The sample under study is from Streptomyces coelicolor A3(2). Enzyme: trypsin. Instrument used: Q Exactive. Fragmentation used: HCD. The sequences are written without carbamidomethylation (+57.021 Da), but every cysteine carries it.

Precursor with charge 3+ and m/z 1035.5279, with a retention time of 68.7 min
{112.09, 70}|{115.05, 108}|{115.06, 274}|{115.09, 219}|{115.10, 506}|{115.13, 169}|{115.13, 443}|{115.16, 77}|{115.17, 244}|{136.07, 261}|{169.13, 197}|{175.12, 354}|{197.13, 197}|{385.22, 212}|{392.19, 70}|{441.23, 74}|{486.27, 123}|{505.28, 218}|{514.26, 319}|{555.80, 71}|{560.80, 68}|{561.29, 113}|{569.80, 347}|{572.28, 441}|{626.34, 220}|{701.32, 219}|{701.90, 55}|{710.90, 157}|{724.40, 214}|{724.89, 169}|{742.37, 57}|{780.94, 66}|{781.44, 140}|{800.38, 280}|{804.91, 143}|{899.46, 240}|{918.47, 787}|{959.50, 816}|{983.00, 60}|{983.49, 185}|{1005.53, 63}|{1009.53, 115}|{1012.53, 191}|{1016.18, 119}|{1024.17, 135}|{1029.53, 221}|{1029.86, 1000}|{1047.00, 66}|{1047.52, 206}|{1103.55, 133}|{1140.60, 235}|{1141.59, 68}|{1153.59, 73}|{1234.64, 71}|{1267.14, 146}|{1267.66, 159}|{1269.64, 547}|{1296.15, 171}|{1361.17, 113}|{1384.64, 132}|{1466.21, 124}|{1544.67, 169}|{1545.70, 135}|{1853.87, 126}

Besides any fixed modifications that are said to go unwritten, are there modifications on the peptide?
No.

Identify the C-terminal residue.
Arginine (R).

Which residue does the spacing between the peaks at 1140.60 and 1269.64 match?
Here the gap is 129.04, a match for glutamate (E) with its residue mass of 129.04.

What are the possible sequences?
LDREPNRKEIPVICDEQLVVEYYAR
Confidence: 0.99
Close rivals: none

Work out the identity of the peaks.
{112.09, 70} [imm. R-NH3]|{115.05, 108} [none]|{115.06, 274} [none]|{115.09, 219} [none]|{115.10, 506} [none]|{115.13, 169} [none]|{115.13, 443} [none]|{115.16, 77} [none]|{115.17, 244} [none]|{136.07, 261} [imm. Y]|{169.13, 197} [internal PV-CO]|{175.12, 354} [y1]|{197.13, 197} [internal PV]|{385.22, 212} [b3]|{392.19, 70} [y3-NH3]|{441.23, 74} [b7^2]|{486.27, 123} [a4]|{505.28, 218} [b8^2]|{514.26, 319} [b4]|{555.80, 71} [none]|{560.80, 68} [b9-H2O^2]|{561.29, 113} [b9-NH3^2]|{569.80, 347} [b9^2]|{572.28, 441} [y4]|{626.34, 220} [b10^2]|{701.32, 219} [y5]|{701.90, 55} [none]|{710.90, 157} [none]|{724.40, 214} [b12^2]|{724.89, 169} [none]|{742.37, 57} [none]|{780.94, 66} [b13^2]|{781.44, 140} [none]|{800.38, 280} [y6]|{804.91, 143} [none]|{899.46, 240} [y7]|{918.47, 787} [b15^2]|{959.50, 816} [y23^3]|{983.00, 60} [b16^2]|{983.49, 185} [none]|{1005.53, 63} [none]|{1009.53, 115} [b8]|{1012.53, 191} [y8]|{1016.18, 119} [none]|{1024.17, 135} [none]|{1029.53, 221} [prec-H2O^3]|{1029.86, 1000} [prec-NH3^3]|{1047.00, 66} [none]|{1047.52, 206} [none]|{1103.55, 133} [b18^2]|{1140.60, 235} [y9]|{1141.59, 68} [none]|{1153.59, 73} [none]|{1234.64, 71} [b10-NH3]|{1267.14, 146} [b21^2]|{1267.66, 159} [none]|{1269.64, 547} [y10]|{1296.15, 171} [y21^2]|{1361.17, 113} [none]|{1384.64, 132} [y11]|{1466.21, 124} [none]|{1544.67, 169} [y12]|{1545.70, 135} [none]|{1853.87, 126} [y15]